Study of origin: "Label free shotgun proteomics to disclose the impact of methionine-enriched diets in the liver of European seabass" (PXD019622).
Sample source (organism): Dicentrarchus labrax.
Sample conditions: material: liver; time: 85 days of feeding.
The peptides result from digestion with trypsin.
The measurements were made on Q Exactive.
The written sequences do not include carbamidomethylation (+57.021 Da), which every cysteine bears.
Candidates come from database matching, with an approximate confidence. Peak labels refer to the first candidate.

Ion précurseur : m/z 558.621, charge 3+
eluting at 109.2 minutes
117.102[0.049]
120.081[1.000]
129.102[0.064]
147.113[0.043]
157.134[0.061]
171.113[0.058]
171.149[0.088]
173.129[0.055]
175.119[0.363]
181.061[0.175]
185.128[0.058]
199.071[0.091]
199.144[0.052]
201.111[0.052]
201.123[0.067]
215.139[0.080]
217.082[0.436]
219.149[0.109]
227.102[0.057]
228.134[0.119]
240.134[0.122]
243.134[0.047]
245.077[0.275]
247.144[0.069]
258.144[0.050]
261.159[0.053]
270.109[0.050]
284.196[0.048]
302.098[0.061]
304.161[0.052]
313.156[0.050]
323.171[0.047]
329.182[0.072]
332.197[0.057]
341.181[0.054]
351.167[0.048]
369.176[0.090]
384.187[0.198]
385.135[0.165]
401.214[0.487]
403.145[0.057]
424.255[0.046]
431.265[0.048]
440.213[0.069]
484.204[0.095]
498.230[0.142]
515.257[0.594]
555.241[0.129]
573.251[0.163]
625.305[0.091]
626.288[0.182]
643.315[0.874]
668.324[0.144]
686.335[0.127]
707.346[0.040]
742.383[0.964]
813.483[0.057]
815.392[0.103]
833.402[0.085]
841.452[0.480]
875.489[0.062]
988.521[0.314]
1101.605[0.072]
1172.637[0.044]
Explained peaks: 120.081 Imm-F, 157.134 int. AL-28, 171.113 int. VA, 171.149 int. VV-28, 173.129 int. TV-28, 175.119 y1, 185.128 int. AL, 199.144 int. VV, 201.111 y3(2+), 201.123 int. TV, 217.082 a2, 219.149 int. FV-28, 227.102 int. PE, 228.134 int. VQ, 240.134 int. GTV-18, 245.077 b2, 247.144 int. FV, 258.144 int. GTV, 261.159 int. LF, 284.196 int. VAL, 302.098 b3, 304.161 y2, 313.156 y5-18(2+), 329.182 int. GTVA, 332.197 int. ALF, 384.187 y3-17, 385.135 b4-18, 401.214 y3, 403.145 b4, 431.265 int. VALF, 484.204 b5-18, 498.230 y4-17, 515.257 y4, 555.241 b6-18, 573.251 b6, 625.305 y5-18, 626.288 y5-17, 643.315 y5, 668.324 b7-18, 686.335 b7, 742.383 y6, 815.392 b8-18, 833.402 b8, 841.452 y7, 988.521 y8, 1101.605 y9, 1172.637 y10
Best hit: DEGTVALFVVQNPER
How sure: secure, 99%
PTMs: none | Molecular formula: C73H116N20O25 | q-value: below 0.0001 | Protein's organism: Dicentrarchus labrax | Order not fixed by the main ion series: D1-E2